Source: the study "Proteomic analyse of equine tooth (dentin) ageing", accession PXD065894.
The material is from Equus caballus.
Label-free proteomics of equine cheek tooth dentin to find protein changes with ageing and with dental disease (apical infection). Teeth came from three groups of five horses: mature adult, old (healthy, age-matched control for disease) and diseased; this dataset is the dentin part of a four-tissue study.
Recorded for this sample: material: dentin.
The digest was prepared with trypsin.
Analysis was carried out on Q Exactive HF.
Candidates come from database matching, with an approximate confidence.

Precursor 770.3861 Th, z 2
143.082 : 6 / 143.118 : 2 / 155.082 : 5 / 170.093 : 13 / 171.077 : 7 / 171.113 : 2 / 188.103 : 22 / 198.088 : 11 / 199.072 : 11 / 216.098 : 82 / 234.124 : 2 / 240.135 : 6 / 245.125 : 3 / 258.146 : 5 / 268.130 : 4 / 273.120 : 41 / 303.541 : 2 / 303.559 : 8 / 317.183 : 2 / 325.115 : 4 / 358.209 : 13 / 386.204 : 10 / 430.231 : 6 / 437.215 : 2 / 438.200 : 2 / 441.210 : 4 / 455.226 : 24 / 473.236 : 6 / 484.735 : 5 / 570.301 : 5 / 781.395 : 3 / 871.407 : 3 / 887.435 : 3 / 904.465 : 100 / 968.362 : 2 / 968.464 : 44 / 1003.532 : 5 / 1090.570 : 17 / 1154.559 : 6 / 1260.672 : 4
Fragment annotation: {"y10-64": 904.465, "b2": 216.098, "y10": 968.464, "b3": 273.120, "b5-18": 455.226, "a2": 188.103, "y12-64": 1090.570, "a4": 358.209, "b2-18": 198.088, "b4": 386.204, "int(GIS-18)": 240.135, "y12": 1154.559, "b5": 473.236, "int(PG)": 155.082, "int(GIS)": 258.146, "y11-64": 1003.532, "y10^2+": 484.735, "y6": 570.301, "y14-64": 1260.672, "a3": 245.125, "y9": 871.407, "int(GI-28)": 143.118, "int(GI)": 171.113}
Proposed sequence: (cam)-SAGISVPGPM(ox)GPSGPR
Match confidence: less likely, 30%